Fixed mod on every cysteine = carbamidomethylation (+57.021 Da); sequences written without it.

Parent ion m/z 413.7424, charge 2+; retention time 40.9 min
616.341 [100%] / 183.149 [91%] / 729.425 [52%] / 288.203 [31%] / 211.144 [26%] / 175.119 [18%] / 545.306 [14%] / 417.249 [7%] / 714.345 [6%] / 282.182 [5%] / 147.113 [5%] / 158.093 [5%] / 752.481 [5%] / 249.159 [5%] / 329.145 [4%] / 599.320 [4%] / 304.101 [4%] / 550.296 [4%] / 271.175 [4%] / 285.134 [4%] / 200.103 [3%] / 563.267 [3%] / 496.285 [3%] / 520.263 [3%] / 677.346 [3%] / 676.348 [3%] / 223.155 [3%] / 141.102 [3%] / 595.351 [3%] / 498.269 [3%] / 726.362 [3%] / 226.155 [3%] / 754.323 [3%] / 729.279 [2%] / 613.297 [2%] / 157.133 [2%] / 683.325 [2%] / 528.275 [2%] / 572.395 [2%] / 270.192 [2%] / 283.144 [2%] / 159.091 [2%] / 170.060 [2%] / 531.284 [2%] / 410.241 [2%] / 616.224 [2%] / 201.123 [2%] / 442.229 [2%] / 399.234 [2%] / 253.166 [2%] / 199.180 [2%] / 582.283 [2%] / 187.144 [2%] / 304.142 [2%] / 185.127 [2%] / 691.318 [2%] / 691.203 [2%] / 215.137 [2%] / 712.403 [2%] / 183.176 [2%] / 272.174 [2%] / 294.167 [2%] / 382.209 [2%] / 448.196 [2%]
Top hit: PLAQELR
Estimated probability: 99%
Competing matches: none close
Modifications: none
Precursor error: -0.7 ppm
Matched intensity: 78%
Backbone bonds with an ion: 6 of 6
Residues whose order the peaks leave open: none
Peak assignments:
157.13	internal LA-28
158.09	y1-17
175.12	y1
183.15	a2
185.13	internal LA
200.10	internal AQ
211.14	b2
270.19	y2-18
271.18	y2-17
282.18	b3
288.20	y2
329.15	internal AQE
399.23	y3-18
410.24	b4
417.25	y3
442.23	internal LAQE
528.28	y4-17
545.31	y4
599.32	y5-17
616.34	y5
712.40	y6-17
729.43	y6

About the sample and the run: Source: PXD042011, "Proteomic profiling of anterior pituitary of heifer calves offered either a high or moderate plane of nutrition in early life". In terms of species, the sample is from Bos taurus. Sample conditions: material: anterior pituitary; time: 21 weeks of age. Cleaved with trypsin. Instrument: Q Exactive HF, HCD.